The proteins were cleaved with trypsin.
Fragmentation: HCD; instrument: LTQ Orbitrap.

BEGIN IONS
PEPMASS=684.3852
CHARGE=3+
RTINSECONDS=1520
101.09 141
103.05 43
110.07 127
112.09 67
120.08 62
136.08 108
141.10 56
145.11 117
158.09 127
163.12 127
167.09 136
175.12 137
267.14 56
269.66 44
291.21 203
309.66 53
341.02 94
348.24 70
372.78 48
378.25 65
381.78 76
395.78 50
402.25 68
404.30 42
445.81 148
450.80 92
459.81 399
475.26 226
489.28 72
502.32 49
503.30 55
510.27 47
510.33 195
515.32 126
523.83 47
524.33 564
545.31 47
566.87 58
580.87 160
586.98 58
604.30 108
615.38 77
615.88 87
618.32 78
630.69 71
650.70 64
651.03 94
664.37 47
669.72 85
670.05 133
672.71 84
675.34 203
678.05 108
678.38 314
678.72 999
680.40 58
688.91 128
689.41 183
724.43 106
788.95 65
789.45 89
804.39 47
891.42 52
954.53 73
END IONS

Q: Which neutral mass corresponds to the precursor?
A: Result 2050.134 Da; calc: (m/z − 1.00728) × 3.

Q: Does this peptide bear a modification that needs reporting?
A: Yes: an iTRAQ 4-plex tag on the N-terminus, an iTRAQ 4-plex tag on K2 and an iTRAQ 4-plex tag on K3.

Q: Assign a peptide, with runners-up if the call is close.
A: [+144.1021]-TK[+144.1021]K[+144.1021]QELSEAEQATR
Assignment confidence: 0.99

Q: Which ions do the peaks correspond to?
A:
112.09 → R-NH3 immonium
145.11 → intact tag
158.09 → y1-NH3
175.12 → y1
395.78 → b3²⁺
450.80 → b4-H2O²⁺
459.81 → b4²⁺
475.26 → y4
515.32 → b5-H2O²⁺
524.33 → b5²⁺
580.87 → b6²⁺
604.30 → y5
615.38 → b7-H2O²⁺
615.88 → b7-H2O²⁺ 13C
675.34 → y6
678.38 → precursor-H2O³⁺
678.72 → precursor-NH3³⁺
688.91 → b8²⁺
689.41 → b8²⁺ 13C
724.43 → b9²⁺
788.95 → b10²⁺
789.45 → b10²⁺ 13C
804.39 → y7
891.42 → y8

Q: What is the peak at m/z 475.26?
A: It is y4 at m/z 475.26: the last 4 residues (QATR), charge 1+.

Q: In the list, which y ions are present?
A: y1, y4, y5, y6, y7 and y8.

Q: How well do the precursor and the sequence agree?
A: Theoretical m/z 684.3867; mass error -2.3 ppm.